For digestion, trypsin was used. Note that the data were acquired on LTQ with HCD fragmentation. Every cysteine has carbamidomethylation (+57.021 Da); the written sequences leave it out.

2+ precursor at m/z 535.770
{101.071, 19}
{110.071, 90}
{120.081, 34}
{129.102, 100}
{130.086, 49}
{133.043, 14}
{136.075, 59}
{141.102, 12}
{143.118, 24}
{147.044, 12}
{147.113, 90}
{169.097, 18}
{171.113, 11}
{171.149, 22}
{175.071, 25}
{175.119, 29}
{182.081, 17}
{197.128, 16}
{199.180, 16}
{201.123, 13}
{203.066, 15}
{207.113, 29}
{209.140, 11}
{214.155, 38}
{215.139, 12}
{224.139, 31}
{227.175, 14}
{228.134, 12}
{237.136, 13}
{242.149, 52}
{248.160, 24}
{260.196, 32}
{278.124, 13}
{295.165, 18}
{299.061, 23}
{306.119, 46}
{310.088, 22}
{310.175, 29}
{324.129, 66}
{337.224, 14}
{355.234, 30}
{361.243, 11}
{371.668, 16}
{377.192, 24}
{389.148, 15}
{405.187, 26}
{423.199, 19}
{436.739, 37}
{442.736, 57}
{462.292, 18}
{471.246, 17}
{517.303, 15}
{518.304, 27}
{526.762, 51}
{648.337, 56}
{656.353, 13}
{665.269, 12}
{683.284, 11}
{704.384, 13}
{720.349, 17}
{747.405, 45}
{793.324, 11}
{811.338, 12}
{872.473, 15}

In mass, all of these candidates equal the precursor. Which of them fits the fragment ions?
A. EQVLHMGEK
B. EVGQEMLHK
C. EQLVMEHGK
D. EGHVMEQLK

Answer: D

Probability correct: 99%
Interpreted peaks:
m/z 101.071: immonium Q
m/z 110.071: immonium H
m/z 129.102: y1-H2O
m/z 130.086: y1-NH3
m/z 147.113: y1
m/z 209.140: internal HV-CO
m/z 214.155: internal QL-CO
m/z 237.136: internal HV
m/z 242.149: internal QL
m/z 260.196: y2
m/z 306.119: b3-H2O
m/z 324.129: b3
m/z 389.148: internal MEQ
m/z 405.187: b4-H2O
m/z 423.199: b4
m/z 442.736: y7^2+
m/z 471.246: y8^2+
m/z 517.303: y4
m/z 526.762: precursor-H2O^2+
m/z 648.337: y5
m/z 665.269: b6-H2O
m/z 683.284: b6
m/z 747.405: y6
m/z 793.324: b7-H2O
m/z 811.338: b7